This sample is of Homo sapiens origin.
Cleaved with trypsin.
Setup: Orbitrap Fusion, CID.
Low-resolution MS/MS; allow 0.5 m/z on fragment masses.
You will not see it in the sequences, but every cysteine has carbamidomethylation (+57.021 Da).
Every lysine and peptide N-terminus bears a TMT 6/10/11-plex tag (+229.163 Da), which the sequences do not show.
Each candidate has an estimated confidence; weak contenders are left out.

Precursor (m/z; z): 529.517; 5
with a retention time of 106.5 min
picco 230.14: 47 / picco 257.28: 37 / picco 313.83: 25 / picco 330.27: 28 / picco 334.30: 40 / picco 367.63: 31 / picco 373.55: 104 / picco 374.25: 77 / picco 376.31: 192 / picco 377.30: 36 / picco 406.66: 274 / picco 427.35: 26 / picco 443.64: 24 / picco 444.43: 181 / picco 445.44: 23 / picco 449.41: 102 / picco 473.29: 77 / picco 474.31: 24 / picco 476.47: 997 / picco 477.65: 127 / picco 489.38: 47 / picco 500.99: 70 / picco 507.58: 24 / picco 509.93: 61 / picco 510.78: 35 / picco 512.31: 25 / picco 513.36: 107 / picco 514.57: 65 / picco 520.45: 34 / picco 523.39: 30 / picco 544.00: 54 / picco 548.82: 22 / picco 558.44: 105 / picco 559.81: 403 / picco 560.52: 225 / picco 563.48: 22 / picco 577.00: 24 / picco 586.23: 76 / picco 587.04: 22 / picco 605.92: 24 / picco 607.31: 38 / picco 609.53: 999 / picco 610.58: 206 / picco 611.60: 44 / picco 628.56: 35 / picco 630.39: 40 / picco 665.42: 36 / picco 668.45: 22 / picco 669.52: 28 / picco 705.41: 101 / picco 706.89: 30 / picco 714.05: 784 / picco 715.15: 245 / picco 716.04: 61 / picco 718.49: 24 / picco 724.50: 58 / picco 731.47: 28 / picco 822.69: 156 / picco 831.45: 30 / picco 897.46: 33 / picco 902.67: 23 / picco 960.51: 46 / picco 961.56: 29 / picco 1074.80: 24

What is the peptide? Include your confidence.
VEGDMKVPDVDIKGPK, probability 99%

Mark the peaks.
376.31,y1
473.29,y2
558.44,y6(2+)
665.42,y8(2+)
714.05,y9(2+)
476.47,y9(3+)
630.39,b4
559.81,b6(2+)
609.53,b7(2+)
822.69,b11(2+)
512.31,y3-18
513.36,y3-17
444.43,y4(2+) or y8(3+)
377.30,y1 M+1
474.31,y2 M+1

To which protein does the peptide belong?
Neuroblast differentiation-associated protein AHNAK (AHNAK, Q09666), residues 3116 to 3131.

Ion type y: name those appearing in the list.
y1, y2, y6, y8 and y9.

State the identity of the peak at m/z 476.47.
At m/z 476.47 the ion is y9(3+), which denotes the last 9 residues (PDVDIKGPK), charge 3+.

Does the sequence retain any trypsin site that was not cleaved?
Yes; the enzyme missed 2, after K6 and K13.